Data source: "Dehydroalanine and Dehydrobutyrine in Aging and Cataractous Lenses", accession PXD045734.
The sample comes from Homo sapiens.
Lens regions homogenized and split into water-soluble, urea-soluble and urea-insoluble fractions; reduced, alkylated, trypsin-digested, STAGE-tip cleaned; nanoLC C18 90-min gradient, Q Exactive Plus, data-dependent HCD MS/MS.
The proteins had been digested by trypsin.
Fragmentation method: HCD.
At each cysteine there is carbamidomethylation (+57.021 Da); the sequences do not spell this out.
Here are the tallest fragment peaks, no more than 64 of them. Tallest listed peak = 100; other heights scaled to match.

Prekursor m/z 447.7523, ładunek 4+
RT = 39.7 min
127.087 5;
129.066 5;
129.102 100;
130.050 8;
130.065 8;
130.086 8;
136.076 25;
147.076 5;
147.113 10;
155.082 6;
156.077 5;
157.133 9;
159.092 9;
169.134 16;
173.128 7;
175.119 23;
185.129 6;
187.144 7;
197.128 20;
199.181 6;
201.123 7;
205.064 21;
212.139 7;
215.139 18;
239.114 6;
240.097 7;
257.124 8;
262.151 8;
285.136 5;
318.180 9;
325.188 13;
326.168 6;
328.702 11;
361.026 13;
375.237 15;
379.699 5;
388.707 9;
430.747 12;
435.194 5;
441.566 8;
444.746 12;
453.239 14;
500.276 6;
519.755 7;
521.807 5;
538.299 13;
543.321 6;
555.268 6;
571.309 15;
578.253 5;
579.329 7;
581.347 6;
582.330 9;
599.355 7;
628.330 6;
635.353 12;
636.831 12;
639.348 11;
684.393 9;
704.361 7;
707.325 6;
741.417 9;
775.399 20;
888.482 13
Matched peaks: no ion series assigned
Rank 1: no reliable match